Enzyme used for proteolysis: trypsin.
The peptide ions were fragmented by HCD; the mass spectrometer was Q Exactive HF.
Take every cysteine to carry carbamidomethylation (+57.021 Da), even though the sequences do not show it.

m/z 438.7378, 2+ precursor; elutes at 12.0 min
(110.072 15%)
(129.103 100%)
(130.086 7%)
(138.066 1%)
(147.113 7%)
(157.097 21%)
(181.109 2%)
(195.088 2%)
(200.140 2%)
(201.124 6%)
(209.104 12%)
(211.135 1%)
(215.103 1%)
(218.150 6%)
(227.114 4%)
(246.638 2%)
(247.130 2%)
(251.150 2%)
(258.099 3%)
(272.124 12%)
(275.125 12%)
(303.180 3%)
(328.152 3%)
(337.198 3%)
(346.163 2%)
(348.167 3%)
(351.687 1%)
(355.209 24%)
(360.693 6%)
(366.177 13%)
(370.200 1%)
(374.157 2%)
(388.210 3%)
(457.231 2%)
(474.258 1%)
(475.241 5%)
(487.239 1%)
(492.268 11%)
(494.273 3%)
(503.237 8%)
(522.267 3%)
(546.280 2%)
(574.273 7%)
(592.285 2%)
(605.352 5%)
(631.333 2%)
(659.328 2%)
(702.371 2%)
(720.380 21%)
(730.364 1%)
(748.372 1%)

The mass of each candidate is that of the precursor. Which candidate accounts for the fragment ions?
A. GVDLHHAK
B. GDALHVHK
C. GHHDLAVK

It is A, GVDLHHAK.

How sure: confident, 99%
Assigned peaks: 147.113 y(1), 218.150 y(2), 355.209 y(3), 492.268 y(4), 246.638 y(4)++, 605.352 y(5), 303.180 y(5)++, 720.380 y(6), 360.693 y(6)++, 157.097 b(2), 272.124 b(3), 522.267 b(5), 659.328 b(6), 730.364 b(7), 130.086 y(1)-NH3, 200.140 y(2)-H2O, 201.124 y(2)-NH3, 337.198 y(3)-H2O, 474.258 y(4)-H2O, 475.241 y(4)-NH3, 702.371 y(6)-H2O, 351.687 y(6)-H2O++, 129.103 a(2), 494.273 a(5), 631.333 a(6), 181.109 internal HA-CO, 209.104 internal HA, 215.103 internal VD, 247.130 internal HH-CO, 251.150 internal LH, 275.125 internal HH, 346.163 internal HHA, 366.177 internal DLH, 388.210 internal LHH, 503.237 internal DLHH, 110.072 imm. H